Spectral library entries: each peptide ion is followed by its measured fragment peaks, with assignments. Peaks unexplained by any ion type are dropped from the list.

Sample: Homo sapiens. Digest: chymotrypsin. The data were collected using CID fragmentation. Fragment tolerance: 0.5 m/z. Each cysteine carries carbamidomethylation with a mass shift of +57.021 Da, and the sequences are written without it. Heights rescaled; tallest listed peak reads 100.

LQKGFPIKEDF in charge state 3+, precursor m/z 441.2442
  mz:166.1 int:6 "y1"
  mz:242.2 int:5 "b2"
  mz:287.9 int:12 "b5^2"
  mz:336.5 int:8 "b6^2"
  mz:374.9 int:100 "y6^2"
  mz:392.7 int:6 "b7^2"
  mz:435.4 int:11 "p-H2O^3"
  mz:538.2 int:14 "y4"
  mz:540.7 int:14 "y9^2"
  mz:574.4 int:27 "b5"
  mz:575.3 int:10 "b5 isotope"
  mz:578.8 int:24 "b10^2"
  mz:605.0 int:25 "y10^2"
  mz:651.3 int:13 "y5"
  mz:652.3 int:5 "y5 isotope"
  mz:748.4 int:21 "y6"
  mz:749.4 int:9 "y6 isotope"
Reliability: 0.99

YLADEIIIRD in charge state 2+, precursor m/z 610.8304
  mz:249.2 int:31 "a2"
  mz:277.2 int:22 "b2"
  mz:290.2 int:25 "y2"
  mz:348.2 int:8 "b3"
  mz:403.3 int:27 "y3"
  mz:463.2 int:10 "b4"
  mz:516.3 int:39 "y4"
  mz:544.3 int:100 "b9^2"
  mz:564.3 int:7 "a5"
  mz:592.3 int:13 "b5"
  mz:601.8 int:35 "p-H2O^2"
  mz:629.4 int:20 "y5"
  mz:705.4 int:27 "b6"
  mz:758.4 int:13 "y6"
  mz:818.4 int:25 "b7"
  mz:819.5 int:7 "b7 isotope"
  mz:873.5 int:27 "y7"
  mz:874.4 int:8 "y7 isotope"
  mz:931.5 int:25 "b8"
  mz:932.5 int:7 "b8 isotope"
  mz:944.5 int:96 "y8"
  mz:945.5 int:23 "y8 isotope"
Reliability: 0.99